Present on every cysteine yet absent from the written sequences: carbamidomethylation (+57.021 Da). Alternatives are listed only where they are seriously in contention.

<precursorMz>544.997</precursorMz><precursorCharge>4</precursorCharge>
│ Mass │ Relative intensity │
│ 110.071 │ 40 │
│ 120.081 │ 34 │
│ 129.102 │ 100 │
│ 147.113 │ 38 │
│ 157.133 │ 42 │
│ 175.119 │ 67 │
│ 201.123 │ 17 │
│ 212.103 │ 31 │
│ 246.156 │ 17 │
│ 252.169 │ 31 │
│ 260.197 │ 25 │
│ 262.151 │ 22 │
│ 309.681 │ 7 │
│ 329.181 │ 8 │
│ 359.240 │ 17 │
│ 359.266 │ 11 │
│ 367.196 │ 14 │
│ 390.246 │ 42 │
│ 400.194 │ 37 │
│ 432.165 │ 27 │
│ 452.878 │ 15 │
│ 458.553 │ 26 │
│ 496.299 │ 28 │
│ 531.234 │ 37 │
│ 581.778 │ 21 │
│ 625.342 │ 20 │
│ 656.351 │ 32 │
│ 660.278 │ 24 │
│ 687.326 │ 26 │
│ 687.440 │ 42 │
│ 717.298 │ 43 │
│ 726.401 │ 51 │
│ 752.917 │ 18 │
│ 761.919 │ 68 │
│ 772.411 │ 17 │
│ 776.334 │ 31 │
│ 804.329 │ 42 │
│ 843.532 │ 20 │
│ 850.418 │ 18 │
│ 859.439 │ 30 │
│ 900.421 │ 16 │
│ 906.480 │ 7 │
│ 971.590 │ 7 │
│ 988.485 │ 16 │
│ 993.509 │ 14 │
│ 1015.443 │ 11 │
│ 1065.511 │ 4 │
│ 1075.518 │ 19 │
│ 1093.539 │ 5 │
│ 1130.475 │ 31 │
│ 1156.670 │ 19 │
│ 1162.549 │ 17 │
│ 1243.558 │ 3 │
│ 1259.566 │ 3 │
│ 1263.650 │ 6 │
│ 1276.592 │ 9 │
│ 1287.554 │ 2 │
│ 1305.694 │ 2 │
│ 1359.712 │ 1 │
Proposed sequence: RDQMEGSPNSSESFEHIAR (99%)
Modified residues: none | Elemental formula: C88H137N29O34S | Monoisotopic mass: 2175.9603 Da | Share of listed intensity explained: 46% | Protein's organism: Homo sapiens | Neutral mass: 2175.959 Da
Peak annotations: 175.119 is y1+; 246.156 is y2+; 359.240 is y3+; 496.299 is y4+; 625.342 is y5+; 772.411 is y6+; 859.439 is y7+; 988.485 is y8+; 1075.518 is y9+; 1162.549 is y10+; 581.778 is y10++; 1276.592 is y11+; 687.326 is y12++; 458.553 is y12+++; 400.194 is b3+; 531.234 is b4+; 660.278 is b5+; 717.298 is b6+; 804.329 is b7+; 1259.566 is y11-NH3+; 776.334 is a7+; 212.103 is internal PN; 110.071 is immonium H; 120.081 is immonium F

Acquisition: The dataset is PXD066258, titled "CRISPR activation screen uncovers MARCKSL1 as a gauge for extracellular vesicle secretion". In terms of species, the sample is from Homo sapiens. Digestion: trypsin. The data were collected using HCD fragmentation.